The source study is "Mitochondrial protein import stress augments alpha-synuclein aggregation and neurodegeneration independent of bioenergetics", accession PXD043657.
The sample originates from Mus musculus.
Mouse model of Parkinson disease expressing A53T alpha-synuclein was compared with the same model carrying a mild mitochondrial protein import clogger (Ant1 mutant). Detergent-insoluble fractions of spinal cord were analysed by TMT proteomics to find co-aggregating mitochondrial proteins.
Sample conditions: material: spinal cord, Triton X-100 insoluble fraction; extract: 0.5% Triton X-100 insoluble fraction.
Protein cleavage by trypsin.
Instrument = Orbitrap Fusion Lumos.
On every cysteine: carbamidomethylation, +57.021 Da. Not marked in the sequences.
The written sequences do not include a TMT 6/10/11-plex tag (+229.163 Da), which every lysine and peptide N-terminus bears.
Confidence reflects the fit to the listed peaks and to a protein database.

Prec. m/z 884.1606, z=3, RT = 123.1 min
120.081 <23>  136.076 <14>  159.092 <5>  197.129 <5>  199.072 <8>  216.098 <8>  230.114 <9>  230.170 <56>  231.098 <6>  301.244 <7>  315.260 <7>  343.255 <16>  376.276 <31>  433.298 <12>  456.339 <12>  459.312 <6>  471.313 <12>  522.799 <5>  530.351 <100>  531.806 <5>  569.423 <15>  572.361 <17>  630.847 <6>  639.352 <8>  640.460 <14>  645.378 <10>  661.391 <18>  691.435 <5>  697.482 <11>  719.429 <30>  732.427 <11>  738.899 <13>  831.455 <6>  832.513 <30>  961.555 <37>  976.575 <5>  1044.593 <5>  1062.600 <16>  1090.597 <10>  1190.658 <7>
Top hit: LQTFLETQSQALTEVAMPGK (prob. 99%)
Formula: C112[13C]8H198N26[15N]2O36S | Calculated mass: 2649.4453 Da | Share of listed intensity explained: 74% | Backbone bonds with an ion: 13 of 19 | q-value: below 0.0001 | From protein: Dystonin (Dst, Q91ZU6) | Precursor neutral mass: 2649.460 Da | Stretches of unproven order: S9-V15
Identified fragments:
120.081 → F immonium
216.098 → int(QS)
230.114 → int(QT)
230.170 → cleaved tag
231.098 → int(ET)
315.260 → a1
343.255 → b1
376.276 → y1
433.298 → y2
471.313 → b2
530.351 → y3
572.361 → b3
661.391 → y4
691.435 → a4
719.429 → b4
732.427 → y5
832.513 → b5
961.555 → b6
1044.593 → b7-H2O
1062.600 → b7
1190.658 → b8